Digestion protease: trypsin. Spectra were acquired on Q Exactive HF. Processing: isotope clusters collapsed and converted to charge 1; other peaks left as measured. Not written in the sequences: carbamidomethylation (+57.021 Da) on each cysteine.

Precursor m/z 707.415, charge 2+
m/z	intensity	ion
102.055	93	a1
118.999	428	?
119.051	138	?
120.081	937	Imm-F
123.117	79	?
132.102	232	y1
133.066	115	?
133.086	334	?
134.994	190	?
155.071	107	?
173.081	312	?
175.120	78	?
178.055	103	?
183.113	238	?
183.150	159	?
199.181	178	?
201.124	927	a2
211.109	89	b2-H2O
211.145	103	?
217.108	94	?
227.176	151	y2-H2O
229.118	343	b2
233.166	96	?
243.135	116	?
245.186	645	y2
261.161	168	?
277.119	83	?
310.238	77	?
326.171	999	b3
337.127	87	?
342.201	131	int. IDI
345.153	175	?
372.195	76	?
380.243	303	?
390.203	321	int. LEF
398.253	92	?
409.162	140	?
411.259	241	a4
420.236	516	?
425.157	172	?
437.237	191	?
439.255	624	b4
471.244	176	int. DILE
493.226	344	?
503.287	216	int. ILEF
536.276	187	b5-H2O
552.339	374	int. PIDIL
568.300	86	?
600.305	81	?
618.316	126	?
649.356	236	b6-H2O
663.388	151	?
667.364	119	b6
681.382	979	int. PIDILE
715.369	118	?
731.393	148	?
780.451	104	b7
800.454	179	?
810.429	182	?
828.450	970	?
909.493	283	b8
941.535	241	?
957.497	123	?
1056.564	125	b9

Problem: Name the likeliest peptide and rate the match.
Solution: EVPIDILEFLIL - 99%

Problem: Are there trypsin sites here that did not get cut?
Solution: Zero missed sites.

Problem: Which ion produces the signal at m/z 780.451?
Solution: The peak at m/z 780.451 is assigned to b7, which represents the first 7 residues (EVPIDIL), charge 1+.

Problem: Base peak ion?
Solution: Ion b3 is the peak at m/z 326.171: the first 3 residues (EVP), charge 1+.

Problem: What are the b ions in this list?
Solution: b2, b3, b4, b6, b7, b8 and b9.